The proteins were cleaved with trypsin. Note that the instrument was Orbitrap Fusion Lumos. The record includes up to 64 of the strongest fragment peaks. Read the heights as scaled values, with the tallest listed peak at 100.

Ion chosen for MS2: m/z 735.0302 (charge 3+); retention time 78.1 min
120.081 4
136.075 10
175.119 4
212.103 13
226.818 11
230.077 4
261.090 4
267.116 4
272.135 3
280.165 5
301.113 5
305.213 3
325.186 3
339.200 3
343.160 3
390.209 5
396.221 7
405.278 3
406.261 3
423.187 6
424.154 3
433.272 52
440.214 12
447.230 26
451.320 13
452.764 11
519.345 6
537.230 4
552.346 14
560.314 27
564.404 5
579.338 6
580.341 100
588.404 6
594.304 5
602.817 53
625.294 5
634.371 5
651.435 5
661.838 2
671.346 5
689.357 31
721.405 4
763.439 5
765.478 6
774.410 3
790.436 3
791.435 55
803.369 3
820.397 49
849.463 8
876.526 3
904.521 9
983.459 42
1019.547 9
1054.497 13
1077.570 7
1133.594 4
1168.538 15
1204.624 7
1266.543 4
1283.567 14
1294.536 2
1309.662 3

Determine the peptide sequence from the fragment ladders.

Neutral mass 2202.069 Da (precursor m/z 735.0302, 3+).

Start at 19.018 (water plus a proton) and follow the y series from the C-terminus:
y1 175.119: +156.101 = R
y3 390.209: +215.090 = a gap consistent with N + T, or Q + S
y4 447.230: +57.021 = G
y5 560.314: +113.084 = L/I
y6 689.357: +129.043 = E
Intact peptide (MH+) less the final y ion: 1513.72 = a gap that this step does not resolve

b fragments, read from the N-terminus, starting with one proton (1.007):
b1 433.272: +432.265 = Q with the terminal +304.21
b2 580.341: +147.069 = F
b4 791.435: +211.094 = a gap consistent with N + P
b5 904.521: +113.086 = L/I
b6 1019.547: +115.026 = D
b7 1133.594: +114.047 = N
b8 1204.624: +71.030 = A

From b 1204.624, y 689.357 and the neutral mass: 310.10 = a gap consistent with M(+15.99) + Y

Reading, N- to C-terminus: (tmtpro)-QF[gap 211.094]LDNA[gap 310.10]ELG[gap 215.090]R (unresolved stretches are given as masses). Mass does not tell L from I, so L stands for either.

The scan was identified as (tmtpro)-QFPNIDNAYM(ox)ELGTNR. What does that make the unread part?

211.094: PN, 211.096 by calculation
310.10: YM(ox), 310.099 by calculation
215.090: TN, 215.091 by calculation
The whole peptide comes to 2202.070 Da, against 2202.069 measured.

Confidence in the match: 99%
Assignments:
F immonium	120.081
Y immonium	136.075
y1	175.119
int PN	212.103
int DN	230.077
y2-NH3	272.135
int DNA	301.113
tag ion	305.213
int PNI	325.186
int NID	343.160
y3	390.209
a1	405.278
b1	433.272
int PNID	440.214
y4	447.230
a2	552.346
y5	560.314
b2	580.341
int PNIDNA	625.294
y6-H2O	671.346
y6	689.357
a4	763.439
b4-NH3	774.410
b4	791.435
y14-H2O++	803.369
a5	876.526
b5	904.521
b6	1019.547
b7	1133.594
b8	1204.624